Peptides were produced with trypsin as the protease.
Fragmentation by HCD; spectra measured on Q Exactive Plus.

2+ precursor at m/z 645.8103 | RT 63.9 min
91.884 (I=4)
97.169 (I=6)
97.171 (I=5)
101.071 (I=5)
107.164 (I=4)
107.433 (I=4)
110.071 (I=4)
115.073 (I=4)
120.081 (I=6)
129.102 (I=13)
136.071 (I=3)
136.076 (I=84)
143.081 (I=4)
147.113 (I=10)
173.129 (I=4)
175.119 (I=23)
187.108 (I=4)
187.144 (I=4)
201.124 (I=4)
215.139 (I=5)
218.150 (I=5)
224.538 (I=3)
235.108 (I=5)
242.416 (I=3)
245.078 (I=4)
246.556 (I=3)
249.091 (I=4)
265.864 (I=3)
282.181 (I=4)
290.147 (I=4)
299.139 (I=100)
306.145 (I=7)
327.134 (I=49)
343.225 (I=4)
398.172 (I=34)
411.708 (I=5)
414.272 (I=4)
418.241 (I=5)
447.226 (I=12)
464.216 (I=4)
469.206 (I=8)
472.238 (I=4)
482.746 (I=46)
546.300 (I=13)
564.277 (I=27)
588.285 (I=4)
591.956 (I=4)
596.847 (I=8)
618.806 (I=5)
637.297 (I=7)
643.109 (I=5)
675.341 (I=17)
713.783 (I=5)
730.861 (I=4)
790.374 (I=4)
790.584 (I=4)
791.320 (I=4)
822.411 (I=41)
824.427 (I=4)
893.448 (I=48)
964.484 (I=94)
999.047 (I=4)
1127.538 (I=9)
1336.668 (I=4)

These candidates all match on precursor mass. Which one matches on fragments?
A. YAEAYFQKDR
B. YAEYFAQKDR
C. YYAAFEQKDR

C
For the b and y ions, the match counts are 7 for A, 7 for B and 16 for C.

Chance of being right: 0.99
Identified fragments: a2+ 299.139 | y8+ 964.484 | imm(Y) 136.076 | b2+ 327.134 | y7+ 893.448 | y8++ 482.746 | y6+ 822.411 | b3+ 398.172 | y9++ 564.277 | y1+ 175.119 | y5+ 675.341 | y4+ 546.300 | y7++ 447.226 | y9+ 1127.538 | b4+ 469.206 | YAA internal 306.145 | p-NH3++ 637.297 | imm(F) 120.081 | y6++ 411.708 | y3+ 418.241 | YA internal 235.108 | imm(Q) 101.071 | AA internal 143.081 | y2+ 290.147